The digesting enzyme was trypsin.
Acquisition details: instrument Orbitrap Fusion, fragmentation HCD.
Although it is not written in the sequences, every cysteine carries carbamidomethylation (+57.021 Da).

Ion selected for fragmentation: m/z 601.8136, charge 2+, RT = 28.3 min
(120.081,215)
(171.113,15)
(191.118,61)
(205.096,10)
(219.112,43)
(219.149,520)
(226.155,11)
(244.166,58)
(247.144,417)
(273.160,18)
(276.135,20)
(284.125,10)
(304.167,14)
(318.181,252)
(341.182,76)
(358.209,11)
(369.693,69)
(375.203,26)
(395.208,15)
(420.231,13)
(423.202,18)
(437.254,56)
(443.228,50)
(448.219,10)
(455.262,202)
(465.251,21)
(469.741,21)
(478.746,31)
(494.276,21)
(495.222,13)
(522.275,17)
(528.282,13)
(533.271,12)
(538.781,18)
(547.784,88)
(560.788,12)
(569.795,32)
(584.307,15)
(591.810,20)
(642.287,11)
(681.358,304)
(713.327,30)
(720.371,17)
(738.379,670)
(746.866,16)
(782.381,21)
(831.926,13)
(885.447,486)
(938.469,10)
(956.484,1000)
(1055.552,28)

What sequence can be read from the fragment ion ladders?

Precursor m/z 601.8136, charge 2+, neutral mass 1201.613 Da.

y ions read from the C-terminal end; the starting point is water plus a proton (19.018):
y2 244.166: +225.148 = a mass that would fit K + P
y3 358.209: +114.043 = N
y4 455.262: +97.053 = P
y5 584.307: +129.045 = E
y6 681.358: +97.051 = P
y7 738.379: +57.021 = G
y8 885.447: +147.068 = F
y9 956.484: +71.037 = A
y10 1055.552: +99.068 = V
Last y ion to whole peptide (MH+): 147.07 = F

From a start of one proton (1.007), the b ions read from the N-terminal end:
b2 247.144: +246.137 = a mass that would fit F + V
b3 318.181: +71.037 = A
b4 465.251: +147.070 = F
b5 522.275: +57.024 = G

What the steps support is FVAFGPEPN<gap 225.148>; they leave the rest open.

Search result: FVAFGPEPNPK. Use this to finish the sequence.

225.148 Da is PK, whose residues add up to 225.148.
The whole peptide comes to 1201.613 Da, against 1201.613 measured.

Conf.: 0.99
Peak identities: {"imm. F": 120.081, "internal VA": 171.113, "internal AF-CO": 191.118, "internal FG": 205.096, "internal AF": 219.112, "a2": 219.149, "y2-H2O": 226.155, "y2": 244.166, "b2": 247.144, "internal AFG": 276.135, "internal GPE": 284.125, "b3": 318.181, "y6(2+)": 341.182, "y3": 358.209, "y7(2+)": 369.693, "internal VAFG": 375.203, "y4-H2O": 437.254, "y8(2+)": 443.228, "y4": 455.262, "b4": 465.251, "y9-H2O(2+)": 469.741, "y9(2+)": 478.746, "a5": 494.276, "b5": 522.275, "y10(2+)": 528.282, "y5": 584.307, "y6": 681.358, "y7-H2O": 720.371, "y7": 738.379, "y8": 885.447, "y9-H2O": 938.469, "y9": 956.484, "y10": 1055.552}